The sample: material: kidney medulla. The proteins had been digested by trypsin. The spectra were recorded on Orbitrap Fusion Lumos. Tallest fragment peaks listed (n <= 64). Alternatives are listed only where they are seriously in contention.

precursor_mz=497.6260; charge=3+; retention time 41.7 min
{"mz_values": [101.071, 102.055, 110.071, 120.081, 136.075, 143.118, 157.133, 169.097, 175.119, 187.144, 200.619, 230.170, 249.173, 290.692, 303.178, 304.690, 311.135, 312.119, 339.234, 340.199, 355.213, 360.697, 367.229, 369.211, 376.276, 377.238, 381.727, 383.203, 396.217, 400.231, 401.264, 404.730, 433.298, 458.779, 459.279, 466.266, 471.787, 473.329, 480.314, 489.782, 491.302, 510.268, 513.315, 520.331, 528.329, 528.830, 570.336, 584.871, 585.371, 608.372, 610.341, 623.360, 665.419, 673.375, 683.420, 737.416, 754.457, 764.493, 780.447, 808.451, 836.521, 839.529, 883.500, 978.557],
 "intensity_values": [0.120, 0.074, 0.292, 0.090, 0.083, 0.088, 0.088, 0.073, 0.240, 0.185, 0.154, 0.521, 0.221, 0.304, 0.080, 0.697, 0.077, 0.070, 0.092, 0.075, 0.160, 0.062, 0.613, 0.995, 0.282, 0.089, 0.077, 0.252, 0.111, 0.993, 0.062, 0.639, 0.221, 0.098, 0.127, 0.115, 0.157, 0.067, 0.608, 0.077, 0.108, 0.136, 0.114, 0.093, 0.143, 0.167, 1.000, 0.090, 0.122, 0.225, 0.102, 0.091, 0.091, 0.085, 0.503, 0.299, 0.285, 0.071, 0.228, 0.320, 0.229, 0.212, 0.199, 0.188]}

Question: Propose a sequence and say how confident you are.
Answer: [TMT6plex]-HLQEALGLPAGR
Assignment confidence: 0.99

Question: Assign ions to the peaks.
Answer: imm Q 101.071, imm E 102.055, imm H 110.071, int(PA) 169.097, y1 175.119, y4^2 200.619, whole tag 230.170, y3 303.178, b3^2 304.690, a1 339.234, b4-NH3^2 360.697, b1 367.229, b4^2 369.211, y4-NH3 383.203, b5-NH3^2 396.217, y4 400.231, b5^2 404.730, b2 480.314, b7^2 489.782, y5 513.315, y6 570.336, b3 608.372, y7 683.420, b4 737.416, y8 754.457, b5 808.451, y9 883.500, b7 978.557

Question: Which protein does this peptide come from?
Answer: C-type lectin domain-containing protein (CLEC11A, A0ABI8AKB1), residues 50 to 61.

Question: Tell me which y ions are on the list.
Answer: y1, y3, y4, y5, y6, y7, y8 and y9.

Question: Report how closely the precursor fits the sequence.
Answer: A theoretical m/z of 497.6262 puts the error at -0.4 ppm.